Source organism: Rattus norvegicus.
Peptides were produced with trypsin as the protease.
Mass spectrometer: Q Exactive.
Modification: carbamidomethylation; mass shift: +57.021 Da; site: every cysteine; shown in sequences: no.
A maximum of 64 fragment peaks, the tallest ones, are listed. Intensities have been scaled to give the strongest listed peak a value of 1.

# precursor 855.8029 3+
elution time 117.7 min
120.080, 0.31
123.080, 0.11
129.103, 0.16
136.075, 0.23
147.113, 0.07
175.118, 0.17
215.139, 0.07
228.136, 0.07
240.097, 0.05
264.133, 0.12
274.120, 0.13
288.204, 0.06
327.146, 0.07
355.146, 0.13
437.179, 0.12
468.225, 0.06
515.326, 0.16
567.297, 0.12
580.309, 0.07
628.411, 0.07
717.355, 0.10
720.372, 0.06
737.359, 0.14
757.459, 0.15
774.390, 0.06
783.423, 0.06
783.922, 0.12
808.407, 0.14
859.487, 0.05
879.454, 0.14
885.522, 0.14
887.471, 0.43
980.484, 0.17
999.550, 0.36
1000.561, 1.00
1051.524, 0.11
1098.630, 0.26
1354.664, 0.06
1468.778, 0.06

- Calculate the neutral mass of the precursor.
  2564.387 Da, which is the difference m/z − 1.00728 multiplied by 3.

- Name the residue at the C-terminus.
  R = arginine.

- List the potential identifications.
  (pyro)-QQLNIHGLLPPCIVNQEIQVLR
Estimated confidence: high, 99%

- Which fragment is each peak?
  175.12 = y1, 228.14 = internal LN, 240.10 = b2, 274.12 = internal CI, 288.20 = y2, 468.23 = internal LPPC, 515.33 = y4, 567.30 = internal PPCIV, 580.31 = b5, 628.41 = y5, 717.36 = b6, 757.46 = y6, 774.39 = b7, 783.42 = y13²⁺, 783.92 = b14²⁺, 885.52 = y7, 887.47 = b8, 999.55 = y8, 1000.56 = b9, 1098.63 = y9, 1468.78 = y12

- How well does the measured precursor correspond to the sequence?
  Since the calculated m/z is 855.8038, the error works out to -1.1 ppm.

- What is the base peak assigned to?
  The ion at m/z 1000.561 is b9, corresponding to the first 9 residues (QQLNIHGLL), charge 1+.